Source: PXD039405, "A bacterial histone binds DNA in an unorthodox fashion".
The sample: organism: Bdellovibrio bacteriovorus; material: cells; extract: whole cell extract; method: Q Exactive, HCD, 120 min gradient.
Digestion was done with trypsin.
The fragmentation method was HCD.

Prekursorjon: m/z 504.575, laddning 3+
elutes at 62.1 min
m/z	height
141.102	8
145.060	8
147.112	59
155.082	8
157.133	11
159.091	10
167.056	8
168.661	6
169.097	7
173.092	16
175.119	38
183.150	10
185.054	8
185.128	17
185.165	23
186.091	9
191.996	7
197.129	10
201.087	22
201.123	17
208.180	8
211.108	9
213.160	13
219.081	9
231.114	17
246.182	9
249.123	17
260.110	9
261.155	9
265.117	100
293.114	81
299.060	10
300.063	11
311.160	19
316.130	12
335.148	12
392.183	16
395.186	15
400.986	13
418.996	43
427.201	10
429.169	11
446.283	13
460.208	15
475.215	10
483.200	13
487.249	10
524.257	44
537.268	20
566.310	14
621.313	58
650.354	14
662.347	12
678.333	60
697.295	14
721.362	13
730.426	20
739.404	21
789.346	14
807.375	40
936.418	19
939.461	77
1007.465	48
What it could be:
- YEVLAEEGPPHDR (0.99)
Modifications: none
Theoretical neutral mass: 1510.7052 Da
Share of listed intensity explained: 50%
Bonds covered: 10 of 12
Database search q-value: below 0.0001
Observed mass: 1510.703 Da
Residues whose order the peaks leave open: Y1-E2, H11-D12
Identified fragments: int GP (155.082) | int LA-CO (157.133) | int AE-CO (173.092) | y1+ (175.119) | int LA (185.128) | int VL-CO (185.165) | int AE (201.087) | int VL (213.160) | a2+ (265.117) | b2+ (293.114) | y5++ (311.160) | b3+ (392.183) | y7-H2O++ (395.186) | y3+ (427.201) | y4+ (524.257) | y5+ (621.313) | y6+ (678.333) | y7+ (807.375) | y8+ (936.418) | y9+ (1007.465)